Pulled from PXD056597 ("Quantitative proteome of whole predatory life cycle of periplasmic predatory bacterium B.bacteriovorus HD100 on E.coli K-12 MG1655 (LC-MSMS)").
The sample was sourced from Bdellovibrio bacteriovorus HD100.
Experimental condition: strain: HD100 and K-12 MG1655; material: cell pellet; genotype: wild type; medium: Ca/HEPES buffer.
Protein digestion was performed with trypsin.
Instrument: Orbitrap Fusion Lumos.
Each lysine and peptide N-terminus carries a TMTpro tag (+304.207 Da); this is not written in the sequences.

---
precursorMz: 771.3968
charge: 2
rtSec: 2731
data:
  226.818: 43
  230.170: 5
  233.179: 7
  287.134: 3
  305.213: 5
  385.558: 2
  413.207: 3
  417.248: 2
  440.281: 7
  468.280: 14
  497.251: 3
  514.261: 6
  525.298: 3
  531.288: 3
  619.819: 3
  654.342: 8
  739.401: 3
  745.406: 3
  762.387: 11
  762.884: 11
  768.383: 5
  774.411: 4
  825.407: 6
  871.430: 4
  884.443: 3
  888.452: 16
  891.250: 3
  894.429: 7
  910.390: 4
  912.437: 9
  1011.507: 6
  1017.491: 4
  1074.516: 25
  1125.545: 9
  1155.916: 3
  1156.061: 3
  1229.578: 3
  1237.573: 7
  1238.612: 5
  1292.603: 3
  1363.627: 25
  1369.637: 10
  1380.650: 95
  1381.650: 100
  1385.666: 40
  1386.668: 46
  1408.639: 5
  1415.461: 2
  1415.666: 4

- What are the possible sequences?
  YGENGSVNLER
How sure: 0.99

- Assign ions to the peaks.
  1074.516 → y10
888.452 → y8
468.280 → b1
762.884 → precursor-NH3(2+)
762.387 → precursor-H2O(2+)
912.437 → b6
1125.545 → b8
654.342 → b3
440.281 → a1
894.429 → b6-H2O
514.261 → y4-NH3
825.407 → b5
1011.507 → b7
305.213 → tag ion
768.383 → b4
871.430 → y8-NH3
774.411 → y7
1017.491 → y9
531.288 → y4
287.134 → y2-NH3
884.443 → a6
525.298 → b2
417.248 → y3